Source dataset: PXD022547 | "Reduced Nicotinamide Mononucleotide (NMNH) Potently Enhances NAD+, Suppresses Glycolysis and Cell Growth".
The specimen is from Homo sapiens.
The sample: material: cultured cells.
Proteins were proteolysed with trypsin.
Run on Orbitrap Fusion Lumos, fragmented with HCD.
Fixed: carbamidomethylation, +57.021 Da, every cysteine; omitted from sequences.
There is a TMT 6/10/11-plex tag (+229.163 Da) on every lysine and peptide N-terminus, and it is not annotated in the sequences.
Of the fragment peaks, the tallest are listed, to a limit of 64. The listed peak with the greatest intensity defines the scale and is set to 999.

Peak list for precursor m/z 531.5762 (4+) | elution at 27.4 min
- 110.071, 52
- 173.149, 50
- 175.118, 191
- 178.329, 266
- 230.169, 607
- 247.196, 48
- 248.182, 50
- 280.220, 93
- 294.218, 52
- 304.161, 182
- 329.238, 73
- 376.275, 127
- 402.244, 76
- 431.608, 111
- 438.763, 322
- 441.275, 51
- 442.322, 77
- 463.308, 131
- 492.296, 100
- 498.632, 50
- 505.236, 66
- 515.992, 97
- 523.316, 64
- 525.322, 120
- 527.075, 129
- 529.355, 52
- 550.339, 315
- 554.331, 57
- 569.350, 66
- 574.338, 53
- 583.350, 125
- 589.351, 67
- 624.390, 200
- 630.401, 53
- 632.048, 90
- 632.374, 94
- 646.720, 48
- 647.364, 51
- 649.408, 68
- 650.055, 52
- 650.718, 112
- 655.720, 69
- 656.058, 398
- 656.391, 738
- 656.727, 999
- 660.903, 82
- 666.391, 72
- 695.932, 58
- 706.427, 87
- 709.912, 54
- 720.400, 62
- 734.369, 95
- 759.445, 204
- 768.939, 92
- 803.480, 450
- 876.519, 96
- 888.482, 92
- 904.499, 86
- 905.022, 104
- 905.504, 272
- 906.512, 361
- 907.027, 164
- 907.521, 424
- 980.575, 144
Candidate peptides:
#1 KSSDSKPGVSSK, almost certain, 99%
Calculated mass: 2122.2769 Da
Matched intensity: 31%
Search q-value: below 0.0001
Protein: FMR1-interacting protein NUFIP2 (NUFIP2, Q7Z417)
Position in protein: 302-313
Annotation:
- 110.071, 52 "?"
- 173.149, 50 "?"
- 175.118, 191 "?"
- 178.329, 266 "?"
- 230.169, 607 "intact tag"
- 247.196, 48 "?"
- 248.182, 50 "?"
- 280.220, 93 "?"
- 294.218, 52 "b1++"
- 304.161, 182 "?"
- 329.238, 73 "?"
- 376.275, 127 "y1"
- 402.244, 76 "y6++"
- 431.608, 111 "?"
- 438.763, 322 "b4++"
- 441.275, 51 "?"
- 442.322, 77 "?"
- 463.308, 131 "y2"
- 492.296, 100 "b8+++"
- 498.632, 50 "?"
- 505.236, 66 "?"
- 515.992, 97 "?"
- 523.316, 64 "?"
- 525.322, 120 "b9+++"
- 527.075, 129 "p-H2O++++"
- 529.355, 52 "?"
- 550.339, 315 "y3"
- 554.331, 57 "b10+++"
- 569.350, 66 "?"
- 574.338, 53 "?"
- 583.350, 125 "?"
- 589.351, 67 "?"
- 624.390, 200 "y8++"
- 630.401, 53 "?"
- 632.048, 90 "?"
- 632.374, 94 "?"
- 646.720, 48 "?"
- 647.364, 51 "?"
- 649.408, 68 "y4"
- 650.055, 52 "?"
- 650.718, 112 "?"
- 655.720, 69 "?"
- 656.058, 398 "?"
- 656.391, 738 "?"
- 656.727, 999 "?"
- 660.903, 82 "b6++"
- 666.391, 72 "?"
- 695.932, 58 "?"
- 706.427, 87 "y5"
- 709.912, 54 "?"
- 720.400, 62 "?"
- 734.369, 95 "?"
- 759.445, 204 "?"
- 768.939, 92 "y11++"
- 803.480, 450 "y6"
- 876.519, 96 "b4"
- 888.482, 92 "?"
- 904.499, 86 "?"
- 905.022, 104 "?"
- 905.504, 272 "?"
- 906.512, 361 "?"
- 907.027, 164 "?"
- 907.521, 424 "?"
- 980.575, 144 "?"
Probably co-isolated: VLSTEER, charge 2, m/z 531.80; its peaks: y1 = 175.118, y2 = 304.161, b2 = 442.322, b3 = 529.355, b4 = 630.401, y6 = 734.369, b5 = 759.445, b6 = 888.482